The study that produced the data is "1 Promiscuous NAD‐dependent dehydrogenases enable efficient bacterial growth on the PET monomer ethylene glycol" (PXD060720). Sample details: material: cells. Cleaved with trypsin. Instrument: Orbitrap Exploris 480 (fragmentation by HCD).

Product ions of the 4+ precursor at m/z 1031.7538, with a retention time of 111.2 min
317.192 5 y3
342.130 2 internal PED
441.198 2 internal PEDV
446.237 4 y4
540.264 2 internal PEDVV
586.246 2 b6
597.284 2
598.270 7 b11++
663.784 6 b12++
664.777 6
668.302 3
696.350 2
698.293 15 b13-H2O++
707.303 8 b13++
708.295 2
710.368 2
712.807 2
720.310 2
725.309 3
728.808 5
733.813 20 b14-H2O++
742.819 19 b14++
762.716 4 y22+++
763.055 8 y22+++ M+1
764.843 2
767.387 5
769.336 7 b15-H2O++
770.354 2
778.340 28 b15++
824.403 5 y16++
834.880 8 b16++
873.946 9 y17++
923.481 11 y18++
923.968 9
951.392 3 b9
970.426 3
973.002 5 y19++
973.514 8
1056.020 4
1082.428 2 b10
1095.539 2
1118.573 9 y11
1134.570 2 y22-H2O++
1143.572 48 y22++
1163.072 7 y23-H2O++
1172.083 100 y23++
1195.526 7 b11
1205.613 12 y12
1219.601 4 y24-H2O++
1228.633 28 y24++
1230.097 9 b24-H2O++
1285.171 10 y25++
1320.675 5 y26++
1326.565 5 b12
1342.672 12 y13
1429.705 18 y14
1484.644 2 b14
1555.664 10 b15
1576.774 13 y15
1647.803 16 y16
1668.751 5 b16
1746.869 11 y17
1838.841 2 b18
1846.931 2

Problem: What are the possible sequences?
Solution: AGVQDDPHMMLMSAALLGPEDVVVAFSHSGTTSNVIEAAR (secure)

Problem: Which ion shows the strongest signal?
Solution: m/z 1172.083 is y23++: the last 23 residues (GPEDVVVAFSHSGTTSNVIEAAR), charge 2+.

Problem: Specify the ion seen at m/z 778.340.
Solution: The m/z 778.340 peak is b15++, meaning the first 15 residues (AGVQDDPHMMLMSAA), charge 2+.

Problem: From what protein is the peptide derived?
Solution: Transcriptional regulator, RpiR family (Pden_0250, A1AYM0), residues 164 to 203.

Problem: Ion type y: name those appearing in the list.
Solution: y3, y4, y11, y12, y13, y14, y15, y16, y17, y18, y19, y22, y23, y24, y25 and y26.